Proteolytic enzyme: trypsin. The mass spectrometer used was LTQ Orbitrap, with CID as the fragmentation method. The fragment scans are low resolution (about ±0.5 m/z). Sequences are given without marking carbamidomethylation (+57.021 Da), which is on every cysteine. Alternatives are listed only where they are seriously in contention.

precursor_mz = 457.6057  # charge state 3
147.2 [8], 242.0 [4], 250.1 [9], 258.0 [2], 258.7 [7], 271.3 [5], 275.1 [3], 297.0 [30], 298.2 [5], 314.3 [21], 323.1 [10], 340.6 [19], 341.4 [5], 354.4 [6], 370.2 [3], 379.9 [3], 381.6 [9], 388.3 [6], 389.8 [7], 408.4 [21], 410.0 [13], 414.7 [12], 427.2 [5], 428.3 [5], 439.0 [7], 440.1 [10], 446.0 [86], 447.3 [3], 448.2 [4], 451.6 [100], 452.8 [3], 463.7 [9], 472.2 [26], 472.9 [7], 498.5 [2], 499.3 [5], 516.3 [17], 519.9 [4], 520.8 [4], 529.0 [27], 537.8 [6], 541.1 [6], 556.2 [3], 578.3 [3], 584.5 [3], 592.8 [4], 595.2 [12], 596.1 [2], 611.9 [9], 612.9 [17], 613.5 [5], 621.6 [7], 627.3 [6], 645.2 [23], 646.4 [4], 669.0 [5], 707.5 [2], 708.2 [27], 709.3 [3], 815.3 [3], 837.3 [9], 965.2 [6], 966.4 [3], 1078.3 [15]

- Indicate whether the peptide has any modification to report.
  None to report.

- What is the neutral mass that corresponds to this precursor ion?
  With 1.00728 as the proton mass, (m/z − 1.00728) × 3 = 1369.795 Da.

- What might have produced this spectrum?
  {"EGQLKGIEQLKK": "firm, 99%"}

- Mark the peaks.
  147.2 = y1, 275.1 = y2, 297.0 = b3-H2O, 323.1 = y5^2, 370.2 = y3-H2O, 379.9 = y6^2, 388.3 = y3, 408.4 = y7^2, 410.0 = b4-H2O, 414.7 = y11^3, 451.6 = precursor-H2O^3, 463.7 = y8-NH3^2 or y8-H2O^2, 472.2 = y8^2, 499.3 = y4-NH3, 516.3 = y4, 529.0 = y9^2, 556.2 = b5, 592.8 = y10^2, 595.2 = b6-H2O, 596.1 = b6-H2O M+1, 627.3 = y5-H2O, 645.2 = y5, 646.4 = y5 M+1, 708.2 = b7-H2O, 709.3 = b7-H2O M+1, 815.3 = y7, 837.3 = b8-H2O